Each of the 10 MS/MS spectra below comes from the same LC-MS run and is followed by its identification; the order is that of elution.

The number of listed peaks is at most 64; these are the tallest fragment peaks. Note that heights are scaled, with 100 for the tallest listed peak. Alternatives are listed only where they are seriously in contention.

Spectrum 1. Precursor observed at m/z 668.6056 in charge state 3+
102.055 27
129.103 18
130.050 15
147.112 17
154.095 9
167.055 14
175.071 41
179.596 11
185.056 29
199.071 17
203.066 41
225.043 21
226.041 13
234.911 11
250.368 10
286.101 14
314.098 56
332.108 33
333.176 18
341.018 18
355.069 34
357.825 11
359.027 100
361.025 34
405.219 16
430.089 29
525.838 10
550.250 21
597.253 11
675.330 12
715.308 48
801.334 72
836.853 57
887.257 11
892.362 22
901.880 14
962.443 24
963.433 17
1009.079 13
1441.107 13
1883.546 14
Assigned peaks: [(147.112, "y1"), (333.176, "y3"), (675.330, "y7"), (962.443, "y10"), (550.250, "y11^2+"), (715.308, "y15^2+"), (801.334, "y17^2+"), (836.853, "y18^2+"), (203.066, "b2"), (332.108, "b3"), (129.103, "y1-H2O"), (892.362, "y19-H2O^2+"), (185.056, "b2-H2O"), (314.098, "b3-H2O"), (175.071, "a2"), (102.055, "E immonium")]
Ranked matches:
1) DSEAGDGGSEHGTEEAAAGEK: good

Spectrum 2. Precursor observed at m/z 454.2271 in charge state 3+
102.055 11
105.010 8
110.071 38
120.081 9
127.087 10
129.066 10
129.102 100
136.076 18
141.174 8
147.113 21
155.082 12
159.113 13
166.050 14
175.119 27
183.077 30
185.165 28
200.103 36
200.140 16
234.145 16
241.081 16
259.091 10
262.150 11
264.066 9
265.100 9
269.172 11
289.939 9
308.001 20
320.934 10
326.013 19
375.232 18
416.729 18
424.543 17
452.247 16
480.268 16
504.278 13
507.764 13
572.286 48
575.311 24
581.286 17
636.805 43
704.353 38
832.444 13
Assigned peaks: [(175.119, "y1"), (262.150, "y2"), (375.232, "y3"), (504.278, "y4"), (575.311, "y5"), (704.353, "y6"), (832.444, "y7"), (416.729, "y7^2+"), (452.247, "y8^2+"), (581.286, "y10^2+"), (200.103, "b2"), (507.764, "y9-H2O^2+"), (572.286, "y10-H2O^2+"), (636.805, "y11-NH3^2+"), (183.077, "b2-NH3"), (200.140, "int. AK"), (241.081, "int. EE-H2O"), (259.091, "int. EE"), (102.055, "E immonium")]
Ranked matches:
1) AQEEAKEAELSR: firm

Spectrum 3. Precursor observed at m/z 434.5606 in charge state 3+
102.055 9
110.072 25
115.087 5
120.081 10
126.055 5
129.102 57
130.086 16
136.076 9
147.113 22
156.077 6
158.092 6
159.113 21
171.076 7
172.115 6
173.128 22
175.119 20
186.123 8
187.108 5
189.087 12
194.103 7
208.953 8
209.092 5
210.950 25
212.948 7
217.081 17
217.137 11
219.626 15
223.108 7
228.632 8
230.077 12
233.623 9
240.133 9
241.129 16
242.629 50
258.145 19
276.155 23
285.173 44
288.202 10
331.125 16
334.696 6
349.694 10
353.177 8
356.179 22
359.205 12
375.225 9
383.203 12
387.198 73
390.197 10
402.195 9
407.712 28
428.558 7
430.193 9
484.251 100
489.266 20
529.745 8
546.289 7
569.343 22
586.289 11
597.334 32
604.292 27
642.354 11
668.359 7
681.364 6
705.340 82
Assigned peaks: [(147.113, "y1"), (276.155, "y2"), (375.225, "y3"), (489.266, "y4"), (604.292, "y5"), (705.340, "y6"), (353.177, "y6^2+"), (387.198, "b3"), (194.103, "b3^2+"), (484.251, "b4"), (242.629, "b4^2+"), (597.334, "b5"), (349.694, "b6^2+"), (129.102, "y1-H2O"), (130.086, "y1-NH3"), (258.145, "y2-H2O"), (241.129, "b2-NH3"), (233.623, "b4-H2O^2+"), (359.205, "a3"), (569.343, "a5"), (428.558, "precursor-H2O^3+"), (189.087, "int. TD-CO"), (217.081, "int. TD"), (230.077, "int. DN"), (331.125, "int. TDN"), (383.203, "int. REP"), (430.193, "int. TDNV"), (102.055, "E immonium")]
Ranked matches:
1) TREPITDNVEK: firm

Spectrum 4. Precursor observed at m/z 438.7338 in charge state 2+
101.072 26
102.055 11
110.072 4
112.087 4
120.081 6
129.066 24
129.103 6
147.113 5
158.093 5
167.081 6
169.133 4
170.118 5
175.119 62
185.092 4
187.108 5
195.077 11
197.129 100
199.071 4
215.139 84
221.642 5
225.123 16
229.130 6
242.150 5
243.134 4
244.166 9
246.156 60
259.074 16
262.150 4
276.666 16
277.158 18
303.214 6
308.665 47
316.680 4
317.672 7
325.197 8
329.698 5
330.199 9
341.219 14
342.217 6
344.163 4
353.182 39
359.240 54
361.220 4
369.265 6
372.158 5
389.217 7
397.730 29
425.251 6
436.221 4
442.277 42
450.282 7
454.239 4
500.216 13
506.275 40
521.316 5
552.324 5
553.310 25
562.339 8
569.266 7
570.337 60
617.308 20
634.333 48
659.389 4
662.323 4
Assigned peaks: [(175.119, "y1"), (246.156, "y2"), (359.240, "y3"), (506.275, "y4"), (634.333, "y5"), (317.672, "y5^2+"), (243.134, "b2"), (158.093, "y1-NH3"), (229.130, "y2-NH3"), (342.217, "y3-NH3"), (442.277, "y4-CH4SO"), (570.337, "y5-CH4SO"), (617.308, "y5-NH3"), (225.123, "b2-H2O"), (353.182, "b3-H2O"), (500.216, "b4-H2O"), (102.055, "a1"), (215.139, "a2"), (242.150, "int. IQ"), (101.072, "Q immonium"), (112.087, "R-NH3 immonium")]
Ranked matches:
1) EIQM[+15.9949]LAR: firm
Likely co-fragmented peptide: RPAEDM[+15.9949]EEEQAFKR (4+, m/z 438.70): y2 303.214, b3 325.197, y3 450.282, b4 454.239, y4 521.316, b5 569.266

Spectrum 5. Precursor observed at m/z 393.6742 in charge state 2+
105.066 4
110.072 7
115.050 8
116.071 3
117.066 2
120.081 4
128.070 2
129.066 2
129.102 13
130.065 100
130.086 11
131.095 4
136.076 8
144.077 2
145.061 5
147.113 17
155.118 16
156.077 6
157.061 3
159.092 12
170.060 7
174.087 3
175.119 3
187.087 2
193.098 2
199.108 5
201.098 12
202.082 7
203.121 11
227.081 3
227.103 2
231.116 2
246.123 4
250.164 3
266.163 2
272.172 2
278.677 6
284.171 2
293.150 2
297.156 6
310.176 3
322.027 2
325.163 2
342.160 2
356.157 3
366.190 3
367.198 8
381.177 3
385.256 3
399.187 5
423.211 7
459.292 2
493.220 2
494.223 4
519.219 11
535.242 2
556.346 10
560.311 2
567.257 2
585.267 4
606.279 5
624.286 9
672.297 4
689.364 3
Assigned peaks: [(147.113, "y1"), (585.267, "y5"), (672.297, "y6"), (202.082, "b2"), (129.102, "y1-H2O"), (130.086, "y1-NH3"), (567.257, "y5-H2O"), (174.087, "a2"), (136.076, "Y immonium")]
Ranked matches:
1) NSYSGMK: good

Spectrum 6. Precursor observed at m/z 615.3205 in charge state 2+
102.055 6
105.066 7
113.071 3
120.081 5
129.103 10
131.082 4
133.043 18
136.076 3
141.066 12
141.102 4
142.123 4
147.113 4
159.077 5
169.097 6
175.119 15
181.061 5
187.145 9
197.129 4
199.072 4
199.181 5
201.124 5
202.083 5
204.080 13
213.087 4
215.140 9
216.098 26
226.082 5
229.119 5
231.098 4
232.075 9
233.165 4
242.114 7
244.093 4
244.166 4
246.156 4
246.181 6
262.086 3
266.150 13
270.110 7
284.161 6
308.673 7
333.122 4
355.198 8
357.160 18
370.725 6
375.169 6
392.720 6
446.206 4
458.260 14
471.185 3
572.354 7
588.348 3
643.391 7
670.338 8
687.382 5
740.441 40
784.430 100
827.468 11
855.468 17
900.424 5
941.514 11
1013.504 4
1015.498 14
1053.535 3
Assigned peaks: [(175.119, "y1"), (308.673, "y6^2+"), (687.382, "y7"), (784.430, "y8"), (392.720, "y8^2+"), (855.468, "y9"), (1015.498, "y10"), (215.140, "b2"), (375.169, "b3"), (446.206, "b4"), (197.129, "b2-H2O"), (357.160, "b3-H2O"), (187.145, "a2"), (242.114, "int. PSG"), (266.150, "int. PAP"), (333.122, "int. TC[+57.0215]A"), (133.043, "C(cam) immonium")]
Ranked matches:
1) LTC[+57.0215]APAPSGSLR: firm

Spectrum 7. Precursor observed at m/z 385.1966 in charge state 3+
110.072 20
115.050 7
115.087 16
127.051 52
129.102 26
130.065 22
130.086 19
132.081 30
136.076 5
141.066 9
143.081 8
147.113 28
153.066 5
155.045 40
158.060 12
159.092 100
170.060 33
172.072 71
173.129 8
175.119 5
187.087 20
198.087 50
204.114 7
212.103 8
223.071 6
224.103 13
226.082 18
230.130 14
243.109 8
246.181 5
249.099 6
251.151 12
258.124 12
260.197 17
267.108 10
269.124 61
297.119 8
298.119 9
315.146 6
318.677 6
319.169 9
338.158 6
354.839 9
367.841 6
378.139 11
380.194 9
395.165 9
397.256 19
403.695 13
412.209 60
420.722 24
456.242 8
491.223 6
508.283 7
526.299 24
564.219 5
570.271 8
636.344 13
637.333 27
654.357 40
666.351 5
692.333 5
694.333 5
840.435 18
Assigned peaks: [(147.113, "y1"), (260.197, "y2"), (397.256, "y3"), (526.299, "y4"), (654.357, "y5"), (840.435, "y6"), (420.722, "y6^2+"), (456.242, "y7^2+"), (172.072, "b2"), (243.109, "b3"), (129.102, "y1-H2O"), (130.086, "y1-NH3"), (508.283, "y4-H2O"), (636.344, "y5-H2O"), (637.333, "y5-NH3"), (318.677, "y5-H2O^2+"), (319.169, "y5-NH3^2+"), (412.209, "y6-NH3^2+"), (155.045, "b2-NH3"), (226.082, "b3-NH3"), (297.119, "b4-NH3"), (115.087, "int. AA-CO"), (143.081, "int. AA"), (230.130, "int. AW-CO"), (249.099, "int. EH-H2O"), (251.151, "int. HL"), (258.124, "int. AW"), (267.108, "int. EH"), (315.146, "int. WQ"), (380.194, "int. EHL"), (395.165, "int. QEH"), (110.072, "H immonium"), (159.092, "W immonium")]
Ranked matches:
1) GNAAWQEHLK: firm

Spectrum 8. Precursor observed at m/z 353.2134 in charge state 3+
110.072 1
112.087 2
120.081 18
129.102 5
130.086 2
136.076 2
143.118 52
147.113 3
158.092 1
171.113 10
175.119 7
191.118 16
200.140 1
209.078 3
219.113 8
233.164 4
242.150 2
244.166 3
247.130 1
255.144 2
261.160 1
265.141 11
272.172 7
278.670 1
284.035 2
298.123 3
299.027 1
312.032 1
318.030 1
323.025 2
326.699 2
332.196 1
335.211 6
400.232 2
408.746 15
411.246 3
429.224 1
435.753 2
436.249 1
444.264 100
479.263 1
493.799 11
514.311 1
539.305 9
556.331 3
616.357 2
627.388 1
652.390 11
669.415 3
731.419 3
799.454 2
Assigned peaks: [(175.119, "y1"), (272.172, "y2"), (556.331, "y4"), (278.670, "y4^2+"), (669.415, "y5"), (335.211, "y5^2+"), (408.746, "y6^2+"), (444.264, "y7^2+"), (493.799, "y8^2+"), (171.113, "b2"), (242.150, "b3"), (158.092, "y1-NH3"), (255.144, "y2-NH3"), (411.246, "y3-NH3"), (539.305, "y4-NH3"), (652.390, "y5-NH3"), (326.699, "y5-NH3^2+"), (799.454, "y6-NH3"), (400.232, "y6-NH3^2+"), (435.753, "y7-NH3^2+"), (143.118, "a2"), (191.118, "int. AF-CO"), (219.113, "int. AF"), (233.164, "int. FL-CO"), (261.160, "int. FL"), (332.196, "int. AFL"), (112.087, "R-NH3 immonium"), (120.081, "F immonium")]
Ranked matches:
1) AVAFLQRPR: firm

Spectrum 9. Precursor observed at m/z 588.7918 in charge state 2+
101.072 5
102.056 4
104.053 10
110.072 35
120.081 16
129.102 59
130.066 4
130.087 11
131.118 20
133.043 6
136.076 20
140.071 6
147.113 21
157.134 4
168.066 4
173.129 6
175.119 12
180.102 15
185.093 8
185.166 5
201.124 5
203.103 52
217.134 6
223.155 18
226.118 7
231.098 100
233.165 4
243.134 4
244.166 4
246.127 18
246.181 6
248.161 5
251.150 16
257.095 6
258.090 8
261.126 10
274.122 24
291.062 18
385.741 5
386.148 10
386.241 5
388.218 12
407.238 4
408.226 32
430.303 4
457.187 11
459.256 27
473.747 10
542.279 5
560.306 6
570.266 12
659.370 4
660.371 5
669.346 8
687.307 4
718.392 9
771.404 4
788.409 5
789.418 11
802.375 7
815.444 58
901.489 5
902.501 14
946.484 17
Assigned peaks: [(147.113, "y1"), (246.181, "y2"), (430.303, "y4"), (718.392, "y6"), (815.444, "y7"), (408.226, "y7^2+"), (946.484, "y8"), (473.747, "y8^2+"), (231.098, "b2"), (129.102, "y1-H2O"), (130.087, "y1-NH3"), (203.103, "a2"), (386.148, "int. PC[+57.0215]Q"), (457.187, "int. PC[+57.0215]QA"), (570.266, "int. PC[+57.0215]QAL"), (101.072, "Q immonium"), (102.056, "E immonium"), (104.053, "M immonium"), (133.043, "C(cam) immonium")]
Ranked matches:
1) TEMPC[+57.0215]QALVK: firm

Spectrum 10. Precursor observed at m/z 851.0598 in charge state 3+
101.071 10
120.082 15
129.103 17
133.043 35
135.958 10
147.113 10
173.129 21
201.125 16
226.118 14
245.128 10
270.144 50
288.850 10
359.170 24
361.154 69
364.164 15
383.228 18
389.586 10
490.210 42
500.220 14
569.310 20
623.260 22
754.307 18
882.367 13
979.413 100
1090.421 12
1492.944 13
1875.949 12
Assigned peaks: [(147.113, "y1"), (364.164, "y3"), (623.260, "y5"), (754.307, "y6"), (882.367, "y8"), (979.413, "y9"), (490.210, "y9^2+"), (201.125, "b2"), (361.154, "b3"), (129.103, "y1-H2O"), (173.129, "a2"), (226.118, "int. QP"), (245.128, "int. PF"), (359.170, "int. PFN"), (500.220, "int. PLC[+57.0215]E"), (569.310, "int. PFNPL"), (101.071, "Q immonium"), (120.082, "F immonium"), (133.043, "C(cam) immonium")]
Ranked matches:
1) SLC[+57.0215]IPFNPLC[+57.0215]ELQPGAMC[+57.0215]VC[+57.0215]GK: good

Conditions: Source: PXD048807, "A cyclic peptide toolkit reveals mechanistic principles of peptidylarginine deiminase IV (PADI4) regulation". The analysed material came from Mus musculus. The sample: strain: E14 mouse embryonic stem cells; material: cell lysate; genotype: stable expression of human PADI4; extract: cyclic peptide pull-down. Cleaved with trypsin. These are HCD spectra acquired on Q Exactive.